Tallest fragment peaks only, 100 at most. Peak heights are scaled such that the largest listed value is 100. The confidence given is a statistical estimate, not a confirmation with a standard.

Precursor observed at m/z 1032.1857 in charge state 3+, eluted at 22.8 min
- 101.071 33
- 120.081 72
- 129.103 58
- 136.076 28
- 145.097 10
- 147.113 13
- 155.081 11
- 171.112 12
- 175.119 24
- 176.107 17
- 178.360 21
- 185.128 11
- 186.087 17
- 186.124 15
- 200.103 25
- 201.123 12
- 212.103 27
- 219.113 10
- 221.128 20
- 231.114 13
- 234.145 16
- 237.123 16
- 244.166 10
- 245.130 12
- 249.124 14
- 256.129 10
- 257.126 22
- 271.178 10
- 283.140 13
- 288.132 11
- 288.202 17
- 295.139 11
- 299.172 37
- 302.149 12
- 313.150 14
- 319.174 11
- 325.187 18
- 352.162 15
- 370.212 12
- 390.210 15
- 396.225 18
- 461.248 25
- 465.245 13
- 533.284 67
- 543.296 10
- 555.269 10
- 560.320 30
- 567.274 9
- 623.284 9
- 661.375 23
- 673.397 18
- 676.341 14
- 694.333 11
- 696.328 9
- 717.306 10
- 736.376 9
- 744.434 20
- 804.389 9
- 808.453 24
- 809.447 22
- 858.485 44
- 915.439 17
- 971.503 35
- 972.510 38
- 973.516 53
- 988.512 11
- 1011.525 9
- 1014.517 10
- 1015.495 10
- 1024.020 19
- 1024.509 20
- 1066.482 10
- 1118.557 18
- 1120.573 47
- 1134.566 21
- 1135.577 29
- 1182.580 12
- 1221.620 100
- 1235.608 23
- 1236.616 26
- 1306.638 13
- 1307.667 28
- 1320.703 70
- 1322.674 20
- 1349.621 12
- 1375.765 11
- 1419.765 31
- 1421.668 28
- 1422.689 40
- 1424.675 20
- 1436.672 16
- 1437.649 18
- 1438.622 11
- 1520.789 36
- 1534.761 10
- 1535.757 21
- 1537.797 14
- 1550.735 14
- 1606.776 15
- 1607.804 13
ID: FTGPNTIEVDGEEGKTVVTFDNAIVAAGSR (secure, 99%)
Calculated mass: 3093.5255 Da
Precursor mass error: +3.2 ppm
Intensity explained: 37%
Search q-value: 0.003
Precursor neutral mass: 3093.535 Da
What each peak is: 1221.620 -> y12, 120.081 -> immonium F, 1320.703 -> y13, 973.516 -> y10, 1120.573 -> y11, 858.485 -> y9, 299.172 -> internal NAI, 1520.789 -> y15, 1419.765 -> y14, 560.320 -> y6, 200.103 -> internal AAG, 461.248 -> y5, 175.119 -> y1, 221.128 -> a2, 744.434 -> y8, 673.397 -> y7, 390.210 -> y4, 313.150 -> internal PNT, 249.124 -> b2, 231.114 -> b2-18, 1182.580 -> y23^2+, 302.149 -> y3-17, 295.139 -> internal PNT-18, 319.174 -> y3, 288.132 -> b3-18, 543.296 -> y6-17, 256.129 -> internal TGP

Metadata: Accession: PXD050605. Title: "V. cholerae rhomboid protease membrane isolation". The sample under study is from Vibrio cholerae O1 biovar El Tor str. N16961. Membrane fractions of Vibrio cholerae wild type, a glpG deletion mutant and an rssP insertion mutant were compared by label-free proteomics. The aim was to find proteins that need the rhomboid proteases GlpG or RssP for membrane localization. Recorded for this sample: strain: N16961; material: membrane fraction; fraction: gel band 10. Protease for the digest: trypsin. These spectra were measured on Orbitrap Fusion Lumos.